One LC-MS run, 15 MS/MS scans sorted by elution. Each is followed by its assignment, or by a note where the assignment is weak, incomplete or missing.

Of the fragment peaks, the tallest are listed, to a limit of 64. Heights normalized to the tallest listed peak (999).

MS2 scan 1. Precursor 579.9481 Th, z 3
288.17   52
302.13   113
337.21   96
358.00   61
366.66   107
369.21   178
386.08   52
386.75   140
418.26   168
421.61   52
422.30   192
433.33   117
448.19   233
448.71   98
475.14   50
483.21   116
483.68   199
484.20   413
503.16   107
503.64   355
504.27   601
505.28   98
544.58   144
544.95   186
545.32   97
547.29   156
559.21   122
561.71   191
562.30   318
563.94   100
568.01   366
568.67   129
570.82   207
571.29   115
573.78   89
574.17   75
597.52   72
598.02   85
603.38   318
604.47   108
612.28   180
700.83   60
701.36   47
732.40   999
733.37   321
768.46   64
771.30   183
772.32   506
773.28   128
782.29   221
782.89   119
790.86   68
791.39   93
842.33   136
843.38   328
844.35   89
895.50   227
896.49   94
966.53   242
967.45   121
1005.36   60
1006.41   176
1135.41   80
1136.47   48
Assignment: [+304.2071]-QAVEYAC[+57.0215]QN[+0.9840]GHR
ID confidence: 95%
Next best: n/a
Mass error: -0.0 ppm
Bonds covered: 10 of 11
Species: Streptomyces formicae
What each peak is: 369.21 -> y(3) | 386.75 -> y(6)++ | 422.30 -> y(7)++ | 433.33 -> b(1) | 483.68 -> b(6)++ | 484.20 -> y(4) | 503.64 -> y(8)++ | 504.27 -> b(2) | 505.28 -> b(2) iso1 | 563.94 -> b(7)++ | 568.01 -> y(9)++ | 574.17 -> p-H2O+++ | 603.38 -> b(3) | 604.47 -> b(3) iso1 | 612.28 -> y(5) | 732.40 -> b(4) | 733.37 -> b(4) iso1 | 772.32 -> y(6) | 773.28 -> y(6) iso1 | 782.29 -> b(11)++ | 843.38 -> y(7) | 844.35 -> y(7) iso1 | 895.50 -> b(5) | 896.49 -> b(5) iso1 | 966.53 -> b(6) | 967.45 -> b(6) iso1 | 1006.41 -> y(8) | 1135.41 -> y(9) | 1136.47 -> y(9) iso1

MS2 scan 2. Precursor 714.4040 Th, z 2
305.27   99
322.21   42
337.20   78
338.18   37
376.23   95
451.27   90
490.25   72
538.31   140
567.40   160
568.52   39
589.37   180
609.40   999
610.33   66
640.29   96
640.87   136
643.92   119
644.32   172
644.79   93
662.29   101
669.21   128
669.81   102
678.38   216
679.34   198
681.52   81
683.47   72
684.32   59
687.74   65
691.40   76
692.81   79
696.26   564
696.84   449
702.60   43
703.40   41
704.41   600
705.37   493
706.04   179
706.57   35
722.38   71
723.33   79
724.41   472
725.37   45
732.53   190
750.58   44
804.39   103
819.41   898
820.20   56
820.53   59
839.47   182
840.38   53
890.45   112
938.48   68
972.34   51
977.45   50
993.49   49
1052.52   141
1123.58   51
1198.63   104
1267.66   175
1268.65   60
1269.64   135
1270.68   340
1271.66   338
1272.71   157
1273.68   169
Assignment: [+304.2071]-ANVDN[+0.9840]ASK[+304.2071]
ID confidence: 99%
Next best: n/a
Mass error: +1.5 ppm
Bonds covered: 7 of 7
Species: Streptomyces formicae
What each peak is: 376.23 -> b(1) | 451.27 -> y(1) | 490.25 -> b(2) | 538.31 -> y(2) | 589.37 -> b(3) | 609.40 -> y(3) | 610.33 -> y(3) iso1 | 704.41 -> b(4) | 724.41 -> y(4) | 725.37 -> y(4) iso1 | 819.41 -> b(5) | 839.47 -> y(5) | 840.38 -> y(5) iso1 | 890.45 -> b(6) | 938.48 -> y(6) | 977.45 -> b(7) | 1052.52 -> y(7)

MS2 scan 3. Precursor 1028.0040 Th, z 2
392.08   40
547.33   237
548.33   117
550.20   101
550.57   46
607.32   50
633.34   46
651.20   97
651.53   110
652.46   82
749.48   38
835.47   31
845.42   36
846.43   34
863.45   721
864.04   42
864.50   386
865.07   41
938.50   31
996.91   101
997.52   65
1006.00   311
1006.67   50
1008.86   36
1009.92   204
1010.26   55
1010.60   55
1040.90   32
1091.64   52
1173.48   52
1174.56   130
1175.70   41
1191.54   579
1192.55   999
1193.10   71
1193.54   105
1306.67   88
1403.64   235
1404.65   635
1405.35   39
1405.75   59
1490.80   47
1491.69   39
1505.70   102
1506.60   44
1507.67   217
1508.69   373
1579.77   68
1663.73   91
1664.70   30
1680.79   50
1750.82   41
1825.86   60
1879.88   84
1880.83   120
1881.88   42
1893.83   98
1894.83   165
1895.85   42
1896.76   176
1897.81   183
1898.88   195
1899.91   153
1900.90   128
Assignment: [+304.2071]-SGTTPDGNGTLSDATAER isolated at M+1
ID confidence: 75%
Next best: [+304.2071]-SGTTPDGN[+0.9840]GTLSDATAER - 20%
Either deamidation, or the instrument picked a heavier isotope.
Species: Streptomyces formicae
What each peak is (top candidate): 547.33 -> y(5) | 550.20 -> b(3) | 633.34 -> b(4)-H2O | 651.53 -> b(4) | 749.48 -> y(7) | 835.47 -> a(6) | 863.45 -> b(6) | 1091.64 -> b(9) | 1173.48 -> y(12)-H2O | 1174.56 -> b(10)-H2O or y(12)-NH3 | 1191.54 -> y(12) | 1192.55 -> b(10) | 1306.67 -> y(13) | 1403.64 -> y(14) | 1490.80 -> b(13)-NH3 | 1491.69 -> b(13)-NH3 iso1 | 1507.67 -> b(13) | 1750.82 -> b(16) | 1879.88 -> b(17) | 1880.83 -> b(17) iso1

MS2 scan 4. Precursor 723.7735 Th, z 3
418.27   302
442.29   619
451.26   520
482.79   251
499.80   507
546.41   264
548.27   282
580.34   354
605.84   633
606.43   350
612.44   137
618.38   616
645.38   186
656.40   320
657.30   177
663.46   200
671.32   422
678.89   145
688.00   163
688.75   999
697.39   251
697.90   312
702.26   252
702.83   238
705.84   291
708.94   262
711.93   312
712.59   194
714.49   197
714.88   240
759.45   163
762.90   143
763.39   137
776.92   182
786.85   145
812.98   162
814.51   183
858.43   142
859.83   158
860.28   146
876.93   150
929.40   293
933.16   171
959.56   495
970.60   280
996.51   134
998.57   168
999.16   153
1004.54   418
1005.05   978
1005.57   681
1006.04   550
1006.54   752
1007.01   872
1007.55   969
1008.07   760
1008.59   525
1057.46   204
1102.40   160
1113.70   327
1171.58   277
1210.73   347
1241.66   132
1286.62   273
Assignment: [+304.2071]-LQVNVTPDDK[+304.2071]K[+304.2071]
ID confidence: 99%
Next best: n/a
Mass error: +0.0 ppm
Bonds covered: 10 of 10
Species: Streptomyces formicae
What each peak is: 418.27 -> b(1) | 442.29 -> y(2)++ | 451.26 -> y(1) | 499.80 -> y(3)++ | 546.41 -> b(2) | 605.84 -> y(5)++ | 645.38 -> b(3) | 656.40 -> y(6)++ | 705.84 -> y(7)++ | 759.45 -> b(4) | 762.90 -> y(8)++ | 858.43 -> b(5) | 860.28 -> b(10)++ | 959.56 -> b(6) | 998.57 -> y(3) | 1113.70 -> y(4) | 1171.58 -> b(8) | 1210.73 -> y(5) | 1286.62 -> b(9)

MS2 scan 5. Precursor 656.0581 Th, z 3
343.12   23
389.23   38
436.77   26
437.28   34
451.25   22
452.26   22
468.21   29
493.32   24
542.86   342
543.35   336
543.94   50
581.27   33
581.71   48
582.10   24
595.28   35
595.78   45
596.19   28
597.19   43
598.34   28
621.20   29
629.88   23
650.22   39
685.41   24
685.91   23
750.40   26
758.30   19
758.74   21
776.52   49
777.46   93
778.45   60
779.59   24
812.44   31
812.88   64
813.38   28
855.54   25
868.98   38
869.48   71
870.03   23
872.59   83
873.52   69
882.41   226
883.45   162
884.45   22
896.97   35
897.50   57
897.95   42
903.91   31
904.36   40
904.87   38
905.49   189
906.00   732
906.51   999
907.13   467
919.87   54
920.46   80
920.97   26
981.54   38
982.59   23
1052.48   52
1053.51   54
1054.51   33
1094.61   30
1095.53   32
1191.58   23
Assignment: [+304.2071]-YEGLDVLPK[+304.2071]PAR
ID confidence: 90%
Next best: n/a
Mass error: -1.0 ppm
Bonds covered: 7 of 11
Species: Streptomyces formicae
What each peak is: 343.12 -> y(3) | 468.21 -> b(1) | 493.32 -> y(6)++ | 542.86 -> y(7)++ | 597.19 -> b(2) | 685.41 -> y(10)++ | 812.44 -> b(9)++ | 872.59 -> y(5) | 882.41 -> b(5) | 883.45 -> b(5) iso1 | 981.54 -> b(6) | 982.59 -> b(6) iso1 | 1094.61 -> b(7) | 1191.58 -> b(8)

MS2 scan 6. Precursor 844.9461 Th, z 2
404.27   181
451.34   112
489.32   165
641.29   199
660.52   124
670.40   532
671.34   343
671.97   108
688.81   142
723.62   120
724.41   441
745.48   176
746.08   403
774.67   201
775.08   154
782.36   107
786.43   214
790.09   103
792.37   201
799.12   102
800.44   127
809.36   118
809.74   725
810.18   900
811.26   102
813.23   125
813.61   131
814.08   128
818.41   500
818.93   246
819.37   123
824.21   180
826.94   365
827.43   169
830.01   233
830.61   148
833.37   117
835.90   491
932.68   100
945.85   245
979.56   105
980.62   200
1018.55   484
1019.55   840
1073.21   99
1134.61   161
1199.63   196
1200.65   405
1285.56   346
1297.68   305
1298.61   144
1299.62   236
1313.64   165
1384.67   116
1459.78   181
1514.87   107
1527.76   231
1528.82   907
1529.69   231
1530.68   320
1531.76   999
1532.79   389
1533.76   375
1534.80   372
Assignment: [+304.2071]-SYDSISLELSGGR isolated at M+1
ID confidence: 35%
Next best: none of these - 65%
What each peak is: 489.32 -> y(5) | 670.40 -> b(3) | 800.44 -> y(8)-H2O | 818.41 -> y(8) | 835.90 -> p-H2O++ | 1018.55 -> y(10) | 1199.63 -> b(8)

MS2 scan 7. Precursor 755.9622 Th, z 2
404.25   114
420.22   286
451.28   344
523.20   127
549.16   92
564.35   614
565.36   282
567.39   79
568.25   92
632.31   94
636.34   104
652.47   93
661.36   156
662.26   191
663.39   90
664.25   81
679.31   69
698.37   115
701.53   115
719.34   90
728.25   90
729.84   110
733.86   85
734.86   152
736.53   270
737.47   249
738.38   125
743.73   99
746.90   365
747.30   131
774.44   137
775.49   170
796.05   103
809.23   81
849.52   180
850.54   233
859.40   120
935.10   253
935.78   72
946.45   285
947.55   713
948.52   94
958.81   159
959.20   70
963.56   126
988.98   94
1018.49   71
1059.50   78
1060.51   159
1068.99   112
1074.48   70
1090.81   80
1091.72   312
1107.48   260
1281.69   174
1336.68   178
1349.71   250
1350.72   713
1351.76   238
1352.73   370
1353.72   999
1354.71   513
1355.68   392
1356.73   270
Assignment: [+304.2071]-DQILGDLK[+304.2071] isolated at M+1
ID confidence: 99%
Next best: n/a
Bonds covered: 6 of 7
Species: Streptomyces formicae
What each peak is: 420.22 -> b(1) | 451.28 -> y(1) | 564.35 -> y(2) | 565.36 -> y(2) iso1 | 661.36 -> b(3) | 679.31 -> y(3) | 736.53 -> y(4) | 746.90 -> p-H2O++ | 774.44 -> b(4) | 849.52 -> y(5) | 946.45 -> b(6) | 1059.50 -> b(7) | 1090.81 -> y(7)

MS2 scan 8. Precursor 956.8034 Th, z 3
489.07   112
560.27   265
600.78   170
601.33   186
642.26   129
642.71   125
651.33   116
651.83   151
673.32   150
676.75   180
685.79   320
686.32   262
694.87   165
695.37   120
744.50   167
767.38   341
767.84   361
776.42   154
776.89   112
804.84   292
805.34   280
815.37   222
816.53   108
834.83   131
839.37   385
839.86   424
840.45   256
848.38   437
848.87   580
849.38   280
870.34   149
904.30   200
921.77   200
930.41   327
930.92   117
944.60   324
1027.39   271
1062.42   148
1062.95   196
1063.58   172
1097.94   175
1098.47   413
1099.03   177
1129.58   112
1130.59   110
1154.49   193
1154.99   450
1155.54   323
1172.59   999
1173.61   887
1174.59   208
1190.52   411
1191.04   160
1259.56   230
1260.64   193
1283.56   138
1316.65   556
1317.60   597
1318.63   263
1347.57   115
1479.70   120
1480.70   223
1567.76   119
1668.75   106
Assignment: [+304.2071]-LVHGESGSETSYGSPMEAALAWQR isolated at M+1
ID confidence: 99%
Next best: n/a
Bonds covered: 13 of 23
Species: Streptomyces formicae
What each peak is: 560.27 -> y(4) | 600.78 -> b(9)++ | 651.83 -> b(10)++ | 673.32 -> y(5) | 694.87 -> b(11)++ | 744.50 -> y(6) | 767.38 -> b(12)-H2O++ | 776.42 -> b(12)++ | 804.84 -> b(13)++ | 815.37 -> y(7) | 816.53 -> y(7) iso1 | 834.83 -> y(15)++ | 839.37 -> b(14)-H2O++ | 848.87 -> b(14)++ | 944.60 -> y(8) | 1027.39 -> b(17)++ | 1062.95 -> b(18)++ | 1098.47 -> b(19)++ | 1154.99 -> b(20)++ | 1155.54 -> y(10)-NH3 | 1172.59 -> y(10) | 1173.61 -> y(10) iso1 | 1190.52 -> b(21)++ | 1259.56 -> y(11) | 1260.64 -> y(11) iso1 | 1283.56 -> b(10)-H2O or b(22)++ | 1316.65 -> y(12) | 1347.57 -> b(23)++ | 1479.70 -> y(13)

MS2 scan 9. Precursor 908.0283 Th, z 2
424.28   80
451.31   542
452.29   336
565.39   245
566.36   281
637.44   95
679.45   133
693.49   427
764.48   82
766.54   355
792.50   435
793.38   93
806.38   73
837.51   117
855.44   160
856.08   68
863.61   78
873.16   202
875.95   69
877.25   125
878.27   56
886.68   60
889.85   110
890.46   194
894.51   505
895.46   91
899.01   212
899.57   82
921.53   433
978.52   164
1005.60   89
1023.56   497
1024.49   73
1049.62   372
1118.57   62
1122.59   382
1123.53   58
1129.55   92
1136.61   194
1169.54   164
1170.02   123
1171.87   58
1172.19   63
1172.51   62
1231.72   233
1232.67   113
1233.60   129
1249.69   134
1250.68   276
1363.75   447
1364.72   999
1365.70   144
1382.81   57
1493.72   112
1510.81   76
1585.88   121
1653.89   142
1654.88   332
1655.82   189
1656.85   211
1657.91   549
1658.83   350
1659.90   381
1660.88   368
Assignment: [+304.2071]-FLQVEGASIDK[+304.2071]
ID confidence: 99%
Next best: n/a
Mass error: -0.8 ppm
Bonds covered: 10 of 10
Species: Streptomyces formicae
What each peak is: 424.28 -> a(1) | 451.31 -> y(1) | 565.39 -> b(2) | 566.36 -> y(2) | 679.45 -> y(3) | 693.49 -> b(3) | 764.48 -> a(4) | 766.54 -> y(4) | 792.50 -> b(4) | 793.38 -> b(4) iso1 | 837.51 -> y(5) | 894.51 -> y(6) | 895.46 -> y(6) iso1 | 899.01 -> p-H2O++ | 921.53 -> b(5) | 978.52 -> b(6) | 1005.60 -> y(7)-H2O | 1023.56 -> y(7) | 1024.49 -> y(7) iso1 | 1049.62 -> b(7) | 1118.57 -> b(8)-H2O | 1122.59 -> y(8) | 1123.53 -> y(8) iso1 | 1136.61 -> b(8) | 1231.72 -> b(9)-H2O | 1233.60 -> y(9)-NH3 | 1249.69 -> b(9) | 1250.68 -> y(9) | 1363.75 -> y(10) | 1364.72 -> b(10) | 1365.70 -> b(10) iso1

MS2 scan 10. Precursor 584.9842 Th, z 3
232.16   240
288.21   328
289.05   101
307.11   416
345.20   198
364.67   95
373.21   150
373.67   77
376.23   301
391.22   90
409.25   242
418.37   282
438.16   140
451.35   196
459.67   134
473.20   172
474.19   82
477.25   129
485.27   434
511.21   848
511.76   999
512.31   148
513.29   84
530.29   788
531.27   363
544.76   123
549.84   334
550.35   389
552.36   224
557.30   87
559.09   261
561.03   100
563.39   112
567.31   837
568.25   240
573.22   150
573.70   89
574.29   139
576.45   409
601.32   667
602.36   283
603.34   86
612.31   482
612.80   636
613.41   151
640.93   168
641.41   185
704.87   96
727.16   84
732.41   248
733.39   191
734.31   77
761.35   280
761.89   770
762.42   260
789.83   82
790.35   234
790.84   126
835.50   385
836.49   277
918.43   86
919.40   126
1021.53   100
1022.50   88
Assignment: [+304.2071]-LSATSAWMAGQLGR
ID confidence: 99%
Next best: n/a
Mass error: -0.3 ppm
Bonds covered: 8 of 13
Species: Streptomyces formicae
What each peak is: 232.16 -> y(2) | 345.20 -> y(3) | 418.37 -> b(1) or b(6)++ | 459.67 -> y(8)++ | 473.20 -> y(4) | 511.76 -> b(7)++ | 530.29 -> y(5) | 531.27 -> y(5) iso1 | 576.45 -> b(3) | 601.32 -> y(6) | 602.36 -> y(6) iso1 | 612.80 -> b(9)++ | 640.93 -> b(10)++ | 704.87 -> b(11)++ | 732.41 -> y(7) | 761.89 -> b(12)++ | 835.50 -> b(6) | 918.43 -> y(8) | 1021.53 -> b(7)

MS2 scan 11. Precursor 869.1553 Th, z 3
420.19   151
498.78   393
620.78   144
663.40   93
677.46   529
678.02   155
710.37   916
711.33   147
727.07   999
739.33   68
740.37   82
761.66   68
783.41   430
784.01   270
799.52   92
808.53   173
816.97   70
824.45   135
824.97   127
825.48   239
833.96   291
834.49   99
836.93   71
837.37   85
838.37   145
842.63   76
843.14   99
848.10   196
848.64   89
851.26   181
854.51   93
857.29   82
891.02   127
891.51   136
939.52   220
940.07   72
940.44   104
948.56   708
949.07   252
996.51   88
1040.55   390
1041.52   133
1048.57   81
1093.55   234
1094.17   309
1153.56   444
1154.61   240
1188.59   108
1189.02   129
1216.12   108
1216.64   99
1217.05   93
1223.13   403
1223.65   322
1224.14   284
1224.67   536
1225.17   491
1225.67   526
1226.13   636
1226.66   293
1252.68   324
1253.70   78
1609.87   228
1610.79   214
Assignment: [+304.2071]-DSGK[+304.2071]PFLVLTNN[+0.9840]SIYTAR
ID confidence: 85%
Next best: [+304.2071]-DSGK[+304.2071]PFLVLTN[+0.9840]NSIYTAR - 10%
Positional isomers that this scan does not fully resolve.
Mass error: +1.2 ppm
Bonds covered: 11 of 17
Species: Streptomyces formicae
What each peak is (top candidate): 420.19 -> b(1) | 498.78 -> b(4)++ | 620.78 -> b(6)++ | 677.46 -> b(7)++ | 710.37 -> y(6) | 711.33 -> y(6) iso1 | 727.07 -> b(8)++ | 783.41 -> b(9)++ | 824.97 -> b(10)-H2O++ | 825.48 -> y(7) | 833.96 -> b(10)++ | 891.51 -> b(11)++ | 939.52 -> y(8) | 948.56 -> b(12)++ | 996.51 -> b(4) | 1040.55 -> y(9) | 1041.52 -> y(9) iso1 | 1048.57 -> b(14)++ | 1093.55 -> y(17)++ or b(5) | 1153.56 -> y(10) | 1154.61 -> y(10) iso1 | 1216.12 -> b(17)++ | 1223.65 -> b(6)-NH3 | 1252.68 -> y(11) | 1253.70 -> y(11) iso1 | 1609.87 -> y(14) | 1610.79 -> y(14) iso1

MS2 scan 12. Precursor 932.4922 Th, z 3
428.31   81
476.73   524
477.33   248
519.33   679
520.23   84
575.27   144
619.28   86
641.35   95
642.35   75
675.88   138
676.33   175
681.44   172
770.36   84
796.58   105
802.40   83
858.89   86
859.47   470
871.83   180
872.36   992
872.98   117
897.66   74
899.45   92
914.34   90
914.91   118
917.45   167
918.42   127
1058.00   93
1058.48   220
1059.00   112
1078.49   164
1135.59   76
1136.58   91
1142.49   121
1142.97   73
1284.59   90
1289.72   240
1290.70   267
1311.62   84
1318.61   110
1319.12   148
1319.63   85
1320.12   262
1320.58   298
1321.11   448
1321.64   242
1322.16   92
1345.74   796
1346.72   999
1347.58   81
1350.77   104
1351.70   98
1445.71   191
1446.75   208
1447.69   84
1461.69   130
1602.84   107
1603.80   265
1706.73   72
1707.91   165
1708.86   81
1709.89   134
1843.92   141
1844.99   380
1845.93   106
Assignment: [+304.2071]-GFGDRN[+0.9840]AITLPSGTSVFEQPAGLR
ID confidence: 95%
Next best: n/a
Mass error: -1.0 ppm
Bonds covered: 11 of 23
Species: Streptomyces formicae
What each peak is: 476.73 -> b(6)++ | 619.28 -> b(9)++ | 641.35 -> y(6) | 675.88 -> b(10)++ | 681.44 -> b(4) | 770.36 -> y(7) | 796.58 -> b(13)++ | 899.45 -> y(8)-H2O | 917.45 -> y(8) | 1058.48 -> y(20)++ | 1078.49 -> b(18)++ | 1136.58 -> b(8) | 1142.49 -> b(19)++ | 1311.62 -> b(23)++ | 1350.77 -> b(10) | 1351.70 -> b(10) iso1 | 1445.71 -> y(14) | 1446.75 -> y(14) iso1 | 1843.92 -> y(18)

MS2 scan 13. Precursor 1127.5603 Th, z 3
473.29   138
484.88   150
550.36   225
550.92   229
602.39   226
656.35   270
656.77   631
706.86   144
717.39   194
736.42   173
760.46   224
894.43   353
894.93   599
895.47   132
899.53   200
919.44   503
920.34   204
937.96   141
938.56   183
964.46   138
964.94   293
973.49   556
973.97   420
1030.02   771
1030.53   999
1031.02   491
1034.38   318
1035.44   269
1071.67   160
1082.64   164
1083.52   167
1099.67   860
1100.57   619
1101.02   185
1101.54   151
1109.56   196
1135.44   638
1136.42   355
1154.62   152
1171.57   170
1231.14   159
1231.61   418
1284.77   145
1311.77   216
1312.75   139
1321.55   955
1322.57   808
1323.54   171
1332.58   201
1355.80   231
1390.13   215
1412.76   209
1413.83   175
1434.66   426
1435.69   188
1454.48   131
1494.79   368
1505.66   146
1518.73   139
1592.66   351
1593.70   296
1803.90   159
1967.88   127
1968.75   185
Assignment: [+304.2071]-RPDLVTIPDTPYDSALWTDSDDEGLGAR isolated at M+1
ID confidence: 90%
Next best: n/a
Bonds covered: 13 of 27
Species: Streptomyces formicae
What each peak is: 473.29 -> y(5) | 550.36 -> b(7)++ | 602.39 -> y(6) | 656.77 -> b(9)++ | 706.86 -> b(10)++ | 717.39 -> y(7) | 894.93 -> b(13)++ | 919.44 -> y(9) | 920.34 -> y(9) iso1 | 937.96 -> b(14)++ | 964.46 -> b(15)-H2O++ | 973.49 -> b(15)++ | 1030.53 -> b(16)++ | 1034.38 -> y(10) | 1071.67 -> a(7) | 1082.64 -> b(7)-NH3 | 1083.52 -> y(20)-H2O++ | 1099.67 -> b(7) | 1100.57 -> b(7) iso1 | 1135.44 -> y(11) | 1136.42 -> y(11) iso1 | 1231.61 -> b(19)++ | 1311.77 -> b(9) | 1312.75 -> b(9) iso1 | 1321.55 -> y(12) | 1322.57 -> y(12) iso1 | 1332.58 -> b(21)++ | 1390.13 -> b(22)++ | 1412.76 -> b(10) | 1413.83 -> b(10) iso1 | 1434.66 -> y(13) | 1435.69 -> y(13) iso1 | 1454.48 -> b(23)++ | 1505.66 -> y(14) | 1592.66 -> y(15) | 1593.70 -> y(15) iso1 | 1967.88 -> y(18) | 1968.75 -> y(18) iso1

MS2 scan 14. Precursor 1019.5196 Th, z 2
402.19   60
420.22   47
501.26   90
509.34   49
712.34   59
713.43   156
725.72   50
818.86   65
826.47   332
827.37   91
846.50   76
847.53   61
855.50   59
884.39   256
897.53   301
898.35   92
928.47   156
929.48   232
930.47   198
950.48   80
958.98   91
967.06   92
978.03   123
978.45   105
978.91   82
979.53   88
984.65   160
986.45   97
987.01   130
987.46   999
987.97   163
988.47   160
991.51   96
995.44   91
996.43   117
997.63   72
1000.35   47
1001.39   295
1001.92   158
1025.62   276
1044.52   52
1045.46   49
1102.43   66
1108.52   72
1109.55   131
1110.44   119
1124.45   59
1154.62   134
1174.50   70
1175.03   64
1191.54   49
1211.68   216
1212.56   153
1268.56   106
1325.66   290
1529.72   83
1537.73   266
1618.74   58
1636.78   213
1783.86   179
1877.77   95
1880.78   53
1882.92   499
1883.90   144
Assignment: [+304.2071]-GFGFIAQEGGGPDVFVH
ID confidence: 99%
Next best: n/a
Mass error: -1.7 ppm
Bonds covered: 11 of 16
Species: Streptomyces formicae
What each peak is: 402.19 -> y(3) | 501.26 -> y(4) | 509.34 -> b(2) | 713.43 -> b(4) or y(6) | 826.47 -> b(5) | 827.37 -> y(8) | 884.39 -> y(9) | 897.53 -> b(6) | 898.35 -> b(6) iso1 | 995.44 -> y(10)-H2O | 1025.62 -> b(7) | 1124.45 -> y(11)-NH3 | 1154.62 -> b(8) | 1211.68 -> b(9) | 1212.56 -> y(12) | 1268.56 -> b(10) | 1325.66 -> y(13) or b(11) | 1529.72 -> y(15) | 1537.73 -> b(13) | 1618.74 -> b(14)-H2O | 1636.78 -> b(14) | 1783.86 -> b(15) | 1882.92 -> b(16) | 1883.90 -> b(16) iso1

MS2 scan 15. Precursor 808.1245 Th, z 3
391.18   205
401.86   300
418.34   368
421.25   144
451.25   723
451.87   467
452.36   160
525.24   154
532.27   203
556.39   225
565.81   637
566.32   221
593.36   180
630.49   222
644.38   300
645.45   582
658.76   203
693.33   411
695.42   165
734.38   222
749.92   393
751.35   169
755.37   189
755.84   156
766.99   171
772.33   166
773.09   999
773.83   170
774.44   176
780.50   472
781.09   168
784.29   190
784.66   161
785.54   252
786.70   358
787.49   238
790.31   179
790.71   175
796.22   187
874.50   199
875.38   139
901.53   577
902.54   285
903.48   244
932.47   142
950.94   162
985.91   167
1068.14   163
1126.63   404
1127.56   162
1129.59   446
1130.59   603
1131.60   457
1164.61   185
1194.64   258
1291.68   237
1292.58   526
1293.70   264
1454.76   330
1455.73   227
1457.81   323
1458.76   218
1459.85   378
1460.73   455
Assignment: [+304.2071]-LPSTVVFDQPTGPALAAYLR isolated at M+2
ID confidence: 70%
Next best: none of these - 30%
What each peak is: 418.34 -> b(1) | 451.25 -> y(3) | 556.39 -> y(11)-H2O++ | 565.81 -> y(11)++ | 593.36 -> y(5) | 773.83 -> b(12)++ | 874.50 -> y(8) | 875.38 -> y(8) iso1 | 901.53 -> b(6) | 902.54 -> b(6) iso1 | 985.91 -> b(17)++ | 1129.59 -> y(11) | 1291.68 -> b(9)

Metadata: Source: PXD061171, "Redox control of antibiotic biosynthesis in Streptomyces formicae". Species of origin: Streptomyces formicae. Sample conditions: material: whole-cell biomass; medium: SFM agar; time: 5 days growth. The peptides come from proteins digested with trypsin. Acquisition: CID on Orbitrap Eclipse. MS2 resolution: low (0.5 m/z tolerance).